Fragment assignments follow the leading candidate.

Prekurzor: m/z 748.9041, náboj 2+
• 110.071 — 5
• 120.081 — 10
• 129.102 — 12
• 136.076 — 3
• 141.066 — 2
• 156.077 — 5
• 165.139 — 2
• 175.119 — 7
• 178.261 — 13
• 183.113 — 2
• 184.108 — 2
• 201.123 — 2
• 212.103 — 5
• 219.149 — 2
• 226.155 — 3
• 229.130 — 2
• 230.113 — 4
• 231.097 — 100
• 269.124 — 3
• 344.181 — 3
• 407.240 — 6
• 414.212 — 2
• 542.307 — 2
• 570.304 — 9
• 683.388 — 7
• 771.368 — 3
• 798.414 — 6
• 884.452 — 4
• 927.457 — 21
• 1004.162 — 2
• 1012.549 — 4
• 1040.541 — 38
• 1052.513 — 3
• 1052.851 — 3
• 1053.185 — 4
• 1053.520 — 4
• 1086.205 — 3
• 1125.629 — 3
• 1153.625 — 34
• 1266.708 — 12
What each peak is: y2 +PD at 231.097, y3 +I at 344.181, b4 at 407.240, b5 +Y at 570.304, b6 +I at 683.388, b7 +D at 798.414, b8 +E at 927.457, b9 +L at 1040.541, b10 +L at 1153.625, b11 +I at 1266.708, a2 at 129.102, a5 at 542.307, a9 at 1012.549, a10 at 1125.629, internal IHY at 414.212, immonium H at 110.071, immonium Y at 136.076
Proposed peptide: GVIHYIDELLIPD (confidence 0.99)
Chemical formula: C70H109N15O21
Precursor error: +0.9 ppm
Intensity explained: 75%
Bonds covered: 8 of 12
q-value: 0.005
Source protein: Transforming growth factor-beta-induced protein ig-h3 (TGFBI, Q15582)
Location: 362-374
Measured neutral mass: 1495.794 Da

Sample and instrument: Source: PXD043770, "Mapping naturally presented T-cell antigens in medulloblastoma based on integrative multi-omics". Sample source (organism): Homo sapiens. Sample details: material: brain tumor tissue; clinical group: medulloblastoma; extract: HLA class II immunoprecipitation (Tü39 and L243). Prep note: protease digestion skipped. Which instrument and fragmentation? Orbitrap Fusion Lumos and HCD.